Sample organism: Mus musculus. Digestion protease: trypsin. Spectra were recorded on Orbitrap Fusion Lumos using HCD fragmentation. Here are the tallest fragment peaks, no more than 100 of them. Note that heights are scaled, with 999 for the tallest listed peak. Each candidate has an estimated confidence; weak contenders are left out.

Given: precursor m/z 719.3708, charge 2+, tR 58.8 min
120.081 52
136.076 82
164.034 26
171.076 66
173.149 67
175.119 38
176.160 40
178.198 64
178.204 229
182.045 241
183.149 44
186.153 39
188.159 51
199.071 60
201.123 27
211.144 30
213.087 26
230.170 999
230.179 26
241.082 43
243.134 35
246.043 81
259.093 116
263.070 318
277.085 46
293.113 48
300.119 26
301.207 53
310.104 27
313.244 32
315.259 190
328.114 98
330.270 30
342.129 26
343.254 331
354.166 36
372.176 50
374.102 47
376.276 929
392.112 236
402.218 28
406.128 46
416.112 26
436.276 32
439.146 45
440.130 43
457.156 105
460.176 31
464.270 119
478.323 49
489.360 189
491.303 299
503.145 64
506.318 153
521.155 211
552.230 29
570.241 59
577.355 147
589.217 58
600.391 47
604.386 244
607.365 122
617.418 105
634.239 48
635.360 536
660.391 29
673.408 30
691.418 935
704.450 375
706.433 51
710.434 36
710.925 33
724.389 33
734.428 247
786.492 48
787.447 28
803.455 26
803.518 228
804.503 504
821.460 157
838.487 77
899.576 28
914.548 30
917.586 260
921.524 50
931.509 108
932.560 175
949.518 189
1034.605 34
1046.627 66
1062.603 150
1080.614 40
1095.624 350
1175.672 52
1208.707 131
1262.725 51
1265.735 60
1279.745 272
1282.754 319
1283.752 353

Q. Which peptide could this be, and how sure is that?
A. DM(ox)EELLSLDK(tmt) (secure)

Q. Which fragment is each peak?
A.
y1 376.276
y2 491.303
y3 604.386
y4 691.418
y5 804.503
y6 917.586
y7 1046.627
y8 1175.672
b2 263.070
b3 392.112
b4 521.155
b5 634.239
y4-18 673.408
y5-18 786.492
y6-18 899.576
b2-64 199.071
b3-64 328.114
b3-18 374.102
b4-64 457.156
b4-18 503.145
b5-64 570.241
int(EEL-18) 354.166
int(EEL) 372.176
int(M(ox)EE) 406.128
intact tag 230.170

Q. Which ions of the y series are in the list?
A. y1, y2, y3, y4, y5, y6, y7 and y8.

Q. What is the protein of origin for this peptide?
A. 1,5-anhydro-D-fructose reductase (Akr1e2, Q9DCT1), residues 270 to 279; the same sequence is also encoded elsewhere (other genes: 1).

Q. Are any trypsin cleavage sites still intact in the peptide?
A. There are none.

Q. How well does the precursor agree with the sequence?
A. Calculated m/z 719.3709 implies an error of -0.1 ppm.